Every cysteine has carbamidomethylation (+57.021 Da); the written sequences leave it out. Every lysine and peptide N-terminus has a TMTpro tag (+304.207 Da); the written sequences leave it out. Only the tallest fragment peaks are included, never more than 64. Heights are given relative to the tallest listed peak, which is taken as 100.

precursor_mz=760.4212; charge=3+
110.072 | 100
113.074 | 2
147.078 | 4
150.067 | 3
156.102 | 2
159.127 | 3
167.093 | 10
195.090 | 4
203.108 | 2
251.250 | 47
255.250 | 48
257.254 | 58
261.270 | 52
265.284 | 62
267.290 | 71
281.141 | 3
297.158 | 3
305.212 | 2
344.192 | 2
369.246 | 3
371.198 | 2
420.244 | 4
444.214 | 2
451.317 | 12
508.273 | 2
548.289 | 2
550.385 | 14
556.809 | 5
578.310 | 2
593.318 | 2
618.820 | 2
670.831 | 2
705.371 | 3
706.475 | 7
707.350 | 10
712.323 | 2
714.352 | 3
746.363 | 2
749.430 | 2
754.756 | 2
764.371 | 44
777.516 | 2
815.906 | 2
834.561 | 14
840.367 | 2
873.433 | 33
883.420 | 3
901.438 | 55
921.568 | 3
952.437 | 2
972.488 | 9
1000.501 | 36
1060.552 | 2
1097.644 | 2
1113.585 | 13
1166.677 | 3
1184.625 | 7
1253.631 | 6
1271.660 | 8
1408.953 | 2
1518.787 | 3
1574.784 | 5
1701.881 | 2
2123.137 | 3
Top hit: DGTEGHVLASSSGAGVVK
Estimated probability: 0.99
PTMs: only the fixed ones
Calculated mass: 2278.2414 Da
Cleavages seen: 15 of 17
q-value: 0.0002
Stretches of unproven order: G2-T3, S12-G13
Fragment matches:
110.072 | 100 imm. H
113.074 | 2 n/a
147.078 | 4 n/a
150.067 | 3 n/a
156.102 | 2 n/a
159.127 | 3 n/a
167.093 | 10 n/a
195.090 | 4 n/a
203.108 | 2 n/a
251.250 | 47 n/a
255.250 | 48 n/a
257.254 | 58 n/a
261.270 | 52 n/a
265.284 | 62 n/a
267.290 | 71 n/a
281.141 | 3 n/a
297.158 | 3 n/a
305.212 | 2 tag ion
344.192 | 2 n/a
369.246 | 3 n/a
371.198 | 2 n/a
420.244 | 4 b1
444.214 | 2 n/a
451.317 | 12 y1
508.273 | 2 n/a
548.289 | 2 b8-H2O²⁺
550.385 | 14 y2
556.809 | 5 n/a
578.310 | 2 b3
593.318 | 2 n/a
618.820 | 2 n/a
670.831 | 2 b11-H2O²⁺
705.371 | 3 n/a
706.475 | 7 y4
707.350 | 10 b4
712.323 | 2 n/a
714.352 | 3 b12-H2O²⁺
746.363 | 2 b5-H2O
749.430 | 2 y13-H2O²⁺
754.756 | 2 precursor-NH3³⁺
764.371 | 44 b5
777.516 | 2 y5
815.906 | 2 b15²⁺
834.561 | 14 n/a
840.367 | 2 n/a
873.433 | 33 a6
883.420 | 3 b6-H2O
901.438 | 55 b6
921.568 | 3 y7
952.437 | 2 n/a
972.488 | 9 n/a
1000.501 | 36 b7
1060.552 | 2 n/a
1097.644 | 2 n/a
1113.585 | 13 b8
1166.677 | 3 y10
1184.625 | 7 b9
1253.631 | 6 b10-H2O
1271.660 | 8 b10
1408.953 | 2 n/a
1518.787 | 3 n/a
1574.784 | 5 n/a
1701.881 | 2 n/a
2123.137 | 3 n/a

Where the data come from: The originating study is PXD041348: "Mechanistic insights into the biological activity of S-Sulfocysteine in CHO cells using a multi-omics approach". Origin (species): Cricetulus griseus. The sample: run type: fraction series; strain: CHO-K1 GS; material: cells; extract: tryptic peptides, high pH reversed-phase fraction; fraction: fraction 2. Cleavage enzyme: trypsin. Mass spectrometer: timsTOF Pro.